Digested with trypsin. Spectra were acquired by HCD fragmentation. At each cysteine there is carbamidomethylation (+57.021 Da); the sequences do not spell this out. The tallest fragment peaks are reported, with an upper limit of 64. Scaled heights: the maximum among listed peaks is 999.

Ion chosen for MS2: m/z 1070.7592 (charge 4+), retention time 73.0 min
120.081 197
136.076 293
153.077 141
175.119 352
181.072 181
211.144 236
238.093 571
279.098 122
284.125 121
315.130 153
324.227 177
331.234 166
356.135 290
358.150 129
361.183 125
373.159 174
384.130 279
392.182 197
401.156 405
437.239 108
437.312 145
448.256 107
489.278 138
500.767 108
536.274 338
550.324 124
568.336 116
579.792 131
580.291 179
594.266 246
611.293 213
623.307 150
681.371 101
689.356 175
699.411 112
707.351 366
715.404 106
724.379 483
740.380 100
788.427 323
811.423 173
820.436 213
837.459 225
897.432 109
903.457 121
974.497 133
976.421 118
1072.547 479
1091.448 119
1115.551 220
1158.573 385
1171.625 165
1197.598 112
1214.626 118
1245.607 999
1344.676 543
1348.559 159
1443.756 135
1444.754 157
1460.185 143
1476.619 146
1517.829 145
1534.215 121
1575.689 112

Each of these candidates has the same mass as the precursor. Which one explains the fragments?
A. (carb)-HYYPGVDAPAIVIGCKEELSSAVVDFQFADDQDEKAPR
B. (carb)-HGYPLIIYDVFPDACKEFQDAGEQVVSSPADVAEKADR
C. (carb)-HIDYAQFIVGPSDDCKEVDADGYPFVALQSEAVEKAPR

Final answer: B, (carb)-HGYPLIIYDVFPDACKEFQDAGEQVVSSPADVAEKADR.

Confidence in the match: 0.99
Fragment ions: {"120.081": "imm F", "136.076": "imm Y", "153.077": "a1", "175.119": "y1", "181.072": "b1", "211.144": "internal-PL", "238.093": "b2", "279.098": "internal-YD", "284.125": "internal-PDA", "315.130": "internal-QDA", "324.227": "internal-PLI", "361.183": "y3", "373.159": "a3", "392.182": "internal-IYD", "401.156": "b3", "437.312": "internal-PLII", "489.278": "y4", "500.767": "b8 2+", "536.274": "y10 2+", "579.792": "y11 2+", "580.291": "y11 2+ iso1", "611.293": "b5", "623.307": "y12 2+", "689.356": "y6", "715.404": "internal-PLIIYD", "724.379": "b6", "788.427": "y7", "837.459": "b7", "903.457": "y8", "974.497": "y9", "1115.551": "b9", "1158.573": "y11", "1214.626": "b10", "1245.607": "y12", "1344.676": "y13", "1443.756": "y14", "1444.754": "y14 iso1", "1460.185": "y27 2+"}